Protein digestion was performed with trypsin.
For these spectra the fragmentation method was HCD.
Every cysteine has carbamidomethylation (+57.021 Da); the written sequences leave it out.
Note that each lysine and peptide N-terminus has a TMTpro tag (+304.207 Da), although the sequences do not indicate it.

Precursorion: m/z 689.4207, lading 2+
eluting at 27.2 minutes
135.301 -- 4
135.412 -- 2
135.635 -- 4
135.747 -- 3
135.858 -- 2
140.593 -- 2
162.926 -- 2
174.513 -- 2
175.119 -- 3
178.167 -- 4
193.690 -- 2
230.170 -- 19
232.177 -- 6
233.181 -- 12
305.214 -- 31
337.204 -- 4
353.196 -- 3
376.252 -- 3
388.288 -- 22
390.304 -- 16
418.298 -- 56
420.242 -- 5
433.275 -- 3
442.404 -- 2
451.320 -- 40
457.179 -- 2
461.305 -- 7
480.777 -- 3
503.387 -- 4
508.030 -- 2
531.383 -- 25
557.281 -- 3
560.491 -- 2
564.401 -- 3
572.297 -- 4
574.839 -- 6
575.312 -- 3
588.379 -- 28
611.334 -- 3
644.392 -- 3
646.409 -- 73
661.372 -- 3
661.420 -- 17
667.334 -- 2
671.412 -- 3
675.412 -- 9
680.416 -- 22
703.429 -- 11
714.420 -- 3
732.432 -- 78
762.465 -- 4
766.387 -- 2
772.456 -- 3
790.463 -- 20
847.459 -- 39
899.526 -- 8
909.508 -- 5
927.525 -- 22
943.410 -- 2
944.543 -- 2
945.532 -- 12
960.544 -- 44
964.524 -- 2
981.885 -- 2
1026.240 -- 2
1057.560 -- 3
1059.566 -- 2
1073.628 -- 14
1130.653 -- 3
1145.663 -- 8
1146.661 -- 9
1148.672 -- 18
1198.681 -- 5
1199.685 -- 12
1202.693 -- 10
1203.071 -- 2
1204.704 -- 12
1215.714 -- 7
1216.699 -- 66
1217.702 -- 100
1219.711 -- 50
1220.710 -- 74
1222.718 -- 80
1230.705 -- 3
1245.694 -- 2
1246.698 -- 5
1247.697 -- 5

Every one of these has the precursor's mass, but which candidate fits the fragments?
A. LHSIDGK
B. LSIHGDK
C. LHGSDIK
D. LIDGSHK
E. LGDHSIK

Answer: D, LIDGSHK. Matched fragment ions of the b and y series: 5 for A, 5 for B, 6 for C, 13 for D and 6 for E.

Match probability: 0.99
What each peak is: 732.43 [y4], 646.41 [b3], 418.30 [b1], 960.54 [y6], 451.32 [y1], 847.46 [y5], 305.21 [whole tag], 588.38 [y2], 531.38 [b2], 680.42 [precursor-H2O++], 927.53 [b6], 790.46 [b5], 390.30 [a1], 703.43 [b4], 675.41 [y3], 899.53 [a6], 909.51 [b6-H2O], 503.39 [a2], 762.47 [a5], 714.42 [y4-H2O], 772.46 [b5-H2O], 480.78 [y6++]